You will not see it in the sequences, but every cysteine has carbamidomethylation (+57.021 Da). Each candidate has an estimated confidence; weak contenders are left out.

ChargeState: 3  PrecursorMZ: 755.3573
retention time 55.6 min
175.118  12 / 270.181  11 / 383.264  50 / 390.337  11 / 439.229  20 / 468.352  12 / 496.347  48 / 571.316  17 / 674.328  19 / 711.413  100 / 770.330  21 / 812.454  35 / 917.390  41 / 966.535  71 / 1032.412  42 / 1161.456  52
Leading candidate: RVNILDTPGHEDFSEDTYR
Estimated probability: 99%
Close rivals: none close
Mods: none; Calculated mass: 2263.0505 Da; Error: -0.2 ppm; Share of listed intensity explained: 74%; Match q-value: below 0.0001; Residues whose order the peaks leave open: R1-D6, P8-G9, S14-D16, T17-Y18
Identified fragments:
175.118  12 y1 / 270.181  11 ? / 383.264  50 ? / 390.337  11 ? / 439.229  20 y3 / 468.352  12 ? / 496.347  48 ? / 571.316  17 ? / 674.328  19 b12²⁺ / 711.413  100 b6 / 770.330  21 y6 / 812.454  35 b7 / 917.390  41 y7 / 966.535  71 b9 / 1032.412  42 y8 / 1161.456  52 y9

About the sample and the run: Sample origin: Streptococcus mutans serotype C. The sample: material: cytoplasmic membrane; medium: Terleckyj defined medium; genotype: srtA deletion. Protease: trypsin. These spectra were measured on Q Exactive HF.